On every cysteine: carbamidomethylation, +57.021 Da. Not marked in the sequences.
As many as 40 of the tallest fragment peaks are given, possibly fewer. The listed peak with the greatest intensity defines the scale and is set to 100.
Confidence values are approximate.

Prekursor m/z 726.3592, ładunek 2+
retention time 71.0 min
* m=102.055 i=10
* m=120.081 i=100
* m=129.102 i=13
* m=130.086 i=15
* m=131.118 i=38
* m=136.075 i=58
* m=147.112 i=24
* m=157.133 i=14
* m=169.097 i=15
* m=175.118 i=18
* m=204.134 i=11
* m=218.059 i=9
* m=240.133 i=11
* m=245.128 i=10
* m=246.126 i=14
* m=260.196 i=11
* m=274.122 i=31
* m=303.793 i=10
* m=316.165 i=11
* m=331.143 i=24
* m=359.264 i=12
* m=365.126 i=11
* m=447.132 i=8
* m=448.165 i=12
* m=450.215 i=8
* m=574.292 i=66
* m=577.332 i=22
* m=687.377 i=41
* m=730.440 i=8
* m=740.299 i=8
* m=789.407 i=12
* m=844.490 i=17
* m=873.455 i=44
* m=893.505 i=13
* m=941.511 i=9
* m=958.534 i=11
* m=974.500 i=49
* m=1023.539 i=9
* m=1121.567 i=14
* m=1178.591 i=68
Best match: LCGFTWIGLNDR - very high
Molecular formula: C65H98N18O18S | Error: +0.8 ppm | Share of listed intensity explained: 55% | Cleavages seen: 7 of 11 | Source protein: Uncharacterized protein LOC116303434 isoform X1 (LOC116303434, A0A6P8IP60) | Position in protein: 515-526 | Neutral mass: 1450.704 Da
Fragment assignments:
ion	m/z
imm F	120.081
y10	1178.591
y5	574.292
y8	974.500
y7	873.455
y6	687.377
b2	274.122
b3	331.143
y1	175.118
a2	246.126
y9	1121.567
CGF internal	365.126
CG internal	218.059

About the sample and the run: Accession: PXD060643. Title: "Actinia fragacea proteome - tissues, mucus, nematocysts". Material from Actinia fragacea was analysed. Recorded for this sample: material: nematocysts; extract: SDT buffer protein extract, trypsin digest. Enzymatic digestion was performed using trypsin. Instrument: Q Exactive HF.